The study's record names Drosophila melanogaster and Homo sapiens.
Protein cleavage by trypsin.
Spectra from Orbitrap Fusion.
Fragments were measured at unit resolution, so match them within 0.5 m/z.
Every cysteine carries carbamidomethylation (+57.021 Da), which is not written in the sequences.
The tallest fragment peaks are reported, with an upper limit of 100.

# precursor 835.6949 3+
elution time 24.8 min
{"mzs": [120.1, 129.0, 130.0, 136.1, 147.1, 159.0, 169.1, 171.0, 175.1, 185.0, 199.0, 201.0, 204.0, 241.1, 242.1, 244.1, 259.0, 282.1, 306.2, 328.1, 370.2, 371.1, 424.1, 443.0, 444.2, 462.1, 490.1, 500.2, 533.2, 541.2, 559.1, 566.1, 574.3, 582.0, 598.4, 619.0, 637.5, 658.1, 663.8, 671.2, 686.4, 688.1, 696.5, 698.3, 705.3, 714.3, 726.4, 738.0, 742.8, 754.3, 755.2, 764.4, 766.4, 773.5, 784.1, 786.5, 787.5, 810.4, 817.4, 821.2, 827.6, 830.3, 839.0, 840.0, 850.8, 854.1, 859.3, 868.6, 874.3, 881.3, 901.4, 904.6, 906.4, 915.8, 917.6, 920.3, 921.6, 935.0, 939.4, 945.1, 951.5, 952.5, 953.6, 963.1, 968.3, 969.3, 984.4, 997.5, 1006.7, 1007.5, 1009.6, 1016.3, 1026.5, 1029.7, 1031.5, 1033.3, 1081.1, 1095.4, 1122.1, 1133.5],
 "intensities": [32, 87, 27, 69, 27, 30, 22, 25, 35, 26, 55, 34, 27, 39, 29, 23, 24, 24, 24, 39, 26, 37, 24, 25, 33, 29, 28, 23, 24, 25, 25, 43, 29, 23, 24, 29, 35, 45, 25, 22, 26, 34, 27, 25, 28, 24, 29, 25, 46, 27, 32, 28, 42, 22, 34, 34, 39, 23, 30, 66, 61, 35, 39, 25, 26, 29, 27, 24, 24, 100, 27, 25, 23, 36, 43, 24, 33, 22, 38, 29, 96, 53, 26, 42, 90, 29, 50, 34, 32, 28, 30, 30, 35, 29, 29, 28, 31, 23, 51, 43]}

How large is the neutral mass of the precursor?
Computed: 2504.063 Da. Method: (m/z − 1.00728) × 3.

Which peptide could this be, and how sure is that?
ESEEEPQHVDEDLSDEAFIMR - 0.99

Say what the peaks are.
120.1  imm. F
175.1  y1
306.2  y2
533.2  b9 2+
566.1  y4
637.5  y5
766.4  y6
839.0  y14 2+
881.3  y7
935.0  b16 2+
951.5  y16 2+
968.3  y8
969.3  y8 M+1
1016.3  y17 2+

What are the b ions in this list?
b9 and b16.